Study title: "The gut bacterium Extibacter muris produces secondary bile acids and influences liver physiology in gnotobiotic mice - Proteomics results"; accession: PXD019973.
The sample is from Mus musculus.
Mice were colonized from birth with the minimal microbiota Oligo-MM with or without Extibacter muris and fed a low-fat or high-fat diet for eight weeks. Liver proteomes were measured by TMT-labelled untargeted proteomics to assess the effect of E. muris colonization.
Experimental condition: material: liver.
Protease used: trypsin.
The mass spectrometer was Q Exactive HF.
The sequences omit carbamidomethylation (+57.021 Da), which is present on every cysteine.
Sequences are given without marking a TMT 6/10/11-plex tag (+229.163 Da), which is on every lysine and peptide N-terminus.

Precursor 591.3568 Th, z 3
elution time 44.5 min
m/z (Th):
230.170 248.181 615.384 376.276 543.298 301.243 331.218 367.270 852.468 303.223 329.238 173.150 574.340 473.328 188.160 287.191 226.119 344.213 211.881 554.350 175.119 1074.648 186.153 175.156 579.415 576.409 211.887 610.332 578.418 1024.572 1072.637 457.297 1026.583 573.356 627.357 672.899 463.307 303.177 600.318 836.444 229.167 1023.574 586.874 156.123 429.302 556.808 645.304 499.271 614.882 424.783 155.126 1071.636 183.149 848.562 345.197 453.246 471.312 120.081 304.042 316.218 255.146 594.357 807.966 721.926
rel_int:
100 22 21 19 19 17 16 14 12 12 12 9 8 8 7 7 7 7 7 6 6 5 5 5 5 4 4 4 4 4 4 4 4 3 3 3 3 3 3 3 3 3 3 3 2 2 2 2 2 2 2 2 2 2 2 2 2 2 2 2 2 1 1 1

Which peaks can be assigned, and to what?
230.170: intact tag | 615.384: y7++ | 376.276: y1 | 543.298: b3 | 331.218: b1 | 367.270: y2++ | 303.223: a1 | 672.899: y8++ | 600.318: b4 | 586.874: y6++ | 424.783: y3++ | 848.562: y3

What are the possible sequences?
- TPN[+0.9840]GPNIDKK (firm)

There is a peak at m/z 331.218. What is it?
That's b1 at m/z 331.218, in other words the first residue (T), charge 1+.

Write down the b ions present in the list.
b1, b3 and b4.

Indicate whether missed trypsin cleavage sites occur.
Missed cleavages: 1; C-terminal to K9.